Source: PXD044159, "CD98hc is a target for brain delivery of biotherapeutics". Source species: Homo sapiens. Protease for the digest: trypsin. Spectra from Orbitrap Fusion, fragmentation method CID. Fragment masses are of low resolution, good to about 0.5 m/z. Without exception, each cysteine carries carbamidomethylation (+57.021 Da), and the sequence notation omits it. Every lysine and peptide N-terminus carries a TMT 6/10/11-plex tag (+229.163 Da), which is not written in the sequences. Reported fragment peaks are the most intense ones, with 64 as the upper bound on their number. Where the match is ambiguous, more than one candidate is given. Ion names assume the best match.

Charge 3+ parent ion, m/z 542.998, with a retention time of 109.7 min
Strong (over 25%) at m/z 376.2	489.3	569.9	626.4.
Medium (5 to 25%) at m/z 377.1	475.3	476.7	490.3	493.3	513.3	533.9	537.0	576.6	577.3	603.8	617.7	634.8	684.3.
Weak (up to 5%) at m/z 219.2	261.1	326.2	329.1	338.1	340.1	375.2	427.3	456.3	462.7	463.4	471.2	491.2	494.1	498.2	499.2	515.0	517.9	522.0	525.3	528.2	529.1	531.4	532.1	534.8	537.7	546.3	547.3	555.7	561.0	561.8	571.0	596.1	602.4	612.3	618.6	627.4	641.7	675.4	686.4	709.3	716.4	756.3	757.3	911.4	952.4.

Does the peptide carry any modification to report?
No, there is none to report.

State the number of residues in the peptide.
Its length is 11 residues.

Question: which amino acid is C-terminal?
Lysine [K].

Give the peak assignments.
m/z 376.2: y1
m/z 489.3: y2
m/z 602.4: y3
m/z 716.4: y4
m/z 577.3: y9++
m/z 634.8: y10++
m/z 684.3: b4
m/z 513.3: b8++
m/z 569.9: b9++
m/z 626.4: b10++
m/z 617.7: b10-H2O++ or b10-NH3++
m/z 537.0: p-H2O+++
m/z 377.1: y1 iso1
m/z 490.3: y2 iso1

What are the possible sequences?
EDLPVGANILK (high)

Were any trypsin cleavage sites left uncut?
Count: 0.

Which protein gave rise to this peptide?
Protocadherin Fat 3 (FAT3, Q8TDW7), residues 737 to 747.

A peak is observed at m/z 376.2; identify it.
m/z 376.2 is identified as y1, representing the last residue (K), charge 1+.